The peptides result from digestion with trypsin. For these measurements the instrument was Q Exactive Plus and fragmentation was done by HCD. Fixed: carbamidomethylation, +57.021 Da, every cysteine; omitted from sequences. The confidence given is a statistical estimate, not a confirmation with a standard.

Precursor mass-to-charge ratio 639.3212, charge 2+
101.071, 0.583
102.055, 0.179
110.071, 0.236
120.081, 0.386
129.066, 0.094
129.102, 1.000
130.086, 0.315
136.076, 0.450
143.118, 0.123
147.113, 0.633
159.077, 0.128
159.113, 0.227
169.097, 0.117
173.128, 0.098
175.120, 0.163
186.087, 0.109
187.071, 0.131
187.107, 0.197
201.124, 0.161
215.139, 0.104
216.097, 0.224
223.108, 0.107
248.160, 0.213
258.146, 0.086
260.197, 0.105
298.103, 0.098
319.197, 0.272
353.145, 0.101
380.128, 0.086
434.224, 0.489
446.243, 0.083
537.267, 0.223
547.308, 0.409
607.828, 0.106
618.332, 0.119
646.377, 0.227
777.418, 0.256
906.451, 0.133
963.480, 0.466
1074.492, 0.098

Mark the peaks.
147.113 -> y1; 248.160 -> y2; 319.197 -> y3; 434.224 -> y4; 547.308 -> y5; 646.377 -> y6; 777.418 -> y7; 906.451 -> y8; 963.480 -> y9; 187.107 -> b2; 129.102 -> y1-H2O; 130.086 -> y1-NH3; 537.267 -> y10-H2O 2+; 169.097 -> b2-H2O; 159.113 -> a2; 159.077 -> GE-CO internal; 186.087 -> QG internal; 187.071 -> GE internal; 216.097 -> SQ internal; 101.071 -> Imm-Q; 102.055 -> Imm-E

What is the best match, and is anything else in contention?
1. VSQGEMVLN[+0.9840]ATK (prob. 99%)

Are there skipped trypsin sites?
Count: 0.